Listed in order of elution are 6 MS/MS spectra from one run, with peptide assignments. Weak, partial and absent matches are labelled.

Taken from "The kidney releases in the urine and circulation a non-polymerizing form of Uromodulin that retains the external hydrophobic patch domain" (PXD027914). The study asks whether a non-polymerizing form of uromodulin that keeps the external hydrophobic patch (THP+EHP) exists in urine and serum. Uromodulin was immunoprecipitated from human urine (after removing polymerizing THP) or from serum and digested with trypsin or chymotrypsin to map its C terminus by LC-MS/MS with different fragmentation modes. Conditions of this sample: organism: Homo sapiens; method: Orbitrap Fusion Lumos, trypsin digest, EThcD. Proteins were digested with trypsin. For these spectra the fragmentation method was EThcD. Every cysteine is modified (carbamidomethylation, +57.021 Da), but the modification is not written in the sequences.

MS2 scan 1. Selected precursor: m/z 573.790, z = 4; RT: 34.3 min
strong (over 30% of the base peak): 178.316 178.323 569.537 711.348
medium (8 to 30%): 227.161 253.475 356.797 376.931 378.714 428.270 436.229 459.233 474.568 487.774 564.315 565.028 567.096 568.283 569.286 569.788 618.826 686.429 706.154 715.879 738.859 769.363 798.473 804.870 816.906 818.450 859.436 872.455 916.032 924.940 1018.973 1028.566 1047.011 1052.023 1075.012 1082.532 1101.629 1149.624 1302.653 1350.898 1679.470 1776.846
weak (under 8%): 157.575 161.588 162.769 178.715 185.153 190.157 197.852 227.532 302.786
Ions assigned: {"569.537": "prec-NH3⁴⁺", "711.348": "y13²⁺", "569.788": "b11-H2O²⁺", "474.568": "y13³⁺", "569.286": "prec-H2O⁴⁺", "436.229": "z4", "924.940": "z17²⁺", "1082.532": "y20²⁺", "816.906": "c15²⁺", "715.879": "c13²⁺", "378.714": "b7²⁺", "1302.653": "c12"}
Possible identities:
  KIEGQLSDPTSEKSDQPAYAK (moderate)
Neutral mass: 2291.131 Da

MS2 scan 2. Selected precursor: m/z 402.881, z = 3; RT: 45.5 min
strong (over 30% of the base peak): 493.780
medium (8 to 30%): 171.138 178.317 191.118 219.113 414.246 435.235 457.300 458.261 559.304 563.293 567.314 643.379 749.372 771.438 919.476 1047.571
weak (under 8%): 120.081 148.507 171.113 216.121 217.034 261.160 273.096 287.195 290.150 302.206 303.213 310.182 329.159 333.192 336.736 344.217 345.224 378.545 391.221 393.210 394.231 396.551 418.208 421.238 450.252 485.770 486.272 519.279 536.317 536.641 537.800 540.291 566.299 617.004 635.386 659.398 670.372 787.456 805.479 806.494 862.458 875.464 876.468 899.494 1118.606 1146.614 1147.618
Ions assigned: nothing assigned
Possible identities: unassigned
Neutral mass: 1205.621 Da

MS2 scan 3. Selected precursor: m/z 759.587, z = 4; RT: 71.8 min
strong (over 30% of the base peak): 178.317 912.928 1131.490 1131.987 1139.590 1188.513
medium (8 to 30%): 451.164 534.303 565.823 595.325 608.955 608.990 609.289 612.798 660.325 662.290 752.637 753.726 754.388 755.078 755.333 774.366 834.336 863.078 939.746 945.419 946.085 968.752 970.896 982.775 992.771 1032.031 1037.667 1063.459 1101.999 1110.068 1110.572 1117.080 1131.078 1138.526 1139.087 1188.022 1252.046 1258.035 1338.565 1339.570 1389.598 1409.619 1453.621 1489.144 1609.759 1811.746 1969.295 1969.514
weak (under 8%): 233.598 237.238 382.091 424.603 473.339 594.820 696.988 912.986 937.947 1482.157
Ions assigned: nothing assigned
Possible identities: no confident match
Neutral mass: 3034.319 Da

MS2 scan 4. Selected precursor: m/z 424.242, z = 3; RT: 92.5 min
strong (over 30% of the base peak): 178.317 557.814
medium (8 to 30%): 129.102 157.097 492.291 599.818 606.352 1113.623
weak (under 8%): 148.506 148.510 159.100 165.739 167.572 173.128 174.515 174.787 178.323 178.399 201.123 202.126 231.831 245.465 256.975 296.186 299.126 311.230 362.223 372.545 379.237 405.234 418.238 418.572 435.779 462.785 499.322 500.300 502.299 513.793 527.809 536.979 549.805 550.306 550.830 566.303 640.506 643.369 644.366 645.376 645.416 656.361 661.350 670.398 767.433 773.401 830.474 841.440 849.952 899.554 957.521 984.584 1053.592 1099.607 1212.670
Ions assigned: {"557.814": "y9²⁺", "157.097": "b2", "492.291": "z8²⁺", "129.102": "a2", "1113.623": "c10", "550.306": "z9²⁺ M+1", "549.805": "z9²⁺", "500.300": "y8²⁺", "418.572": "prec-H2O³⁺ M+1", "644.366": "c6", "499.322": "z4", "159.100": "z1", "418.238": "prec-H2O³⁺", "379.237": "y6²⁺", "773.401": "c7", "957.521": "c9", "435.779": "y7²⁺", "1099.607": "z9+H", "984.584": "z8+H", "405.234": "y10³⁺"}
Possible identities:
  GVDELLEAIRR (very strong)
Theoretical neutral mass: 1269.7041 Da; Neutral mass: 1269.704 Da

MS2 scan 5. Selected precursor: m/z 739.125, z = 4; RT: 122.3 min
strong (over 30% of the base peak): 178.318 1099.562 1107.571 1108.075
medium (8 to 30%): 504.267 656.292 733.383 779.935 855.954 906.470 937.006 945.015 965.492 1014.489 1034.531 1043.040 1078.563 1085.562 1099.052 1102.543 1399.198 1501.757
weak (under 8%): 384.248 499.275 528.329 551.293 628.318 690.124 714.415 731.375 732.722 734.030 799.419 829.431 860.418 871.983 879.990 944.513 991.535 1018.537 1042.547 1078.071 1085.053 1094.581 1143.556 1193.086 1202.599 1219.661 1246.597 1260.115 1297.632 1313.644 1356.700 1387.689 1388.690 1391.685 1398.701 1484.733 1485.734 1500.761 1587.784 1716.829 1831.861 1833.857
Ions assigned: {"1107.571": "z10+H", "1399.198": "y25²⁺", "906.470": "z17²⁺", "1143.556": "c9", "551.293": "c4", "1313.644": "c23²⁺", "1202.599": "z22²⁺", "829.431": "z15²⁺", "1297.632": "c11", "1018.537": "y9-NH3", "1260.115": "z23²⁺", "1398.701": "c25²⁺"}
Possible identities:
  RYVDYVGSWGPMILGHSHPDVLEAVR (strong)
Theoretical neutral mass: 2952.4705 Da; Neutral mass: 2952.471 Da

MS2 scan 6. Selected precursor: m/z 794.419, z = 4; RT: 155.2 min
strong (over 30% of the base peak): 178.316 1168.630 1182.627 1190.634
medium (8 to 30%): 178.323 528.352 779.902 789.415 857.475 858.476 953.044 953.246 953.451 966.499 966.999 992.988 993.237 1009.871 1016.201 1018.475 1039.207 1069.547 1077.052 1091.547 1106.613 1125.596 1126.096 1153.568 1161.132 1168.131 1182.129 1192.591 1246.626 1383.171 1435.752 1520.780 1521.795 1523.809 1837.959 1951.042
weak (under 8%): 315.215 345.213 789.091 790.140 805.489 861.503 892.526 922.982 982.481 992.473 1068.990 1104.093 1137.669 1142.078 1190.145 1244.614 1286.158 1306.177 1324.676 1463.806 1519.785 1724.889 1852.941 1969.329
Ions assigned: nothing assigned
Possible identities: unassigned
Neutral mass: 3173.647 Da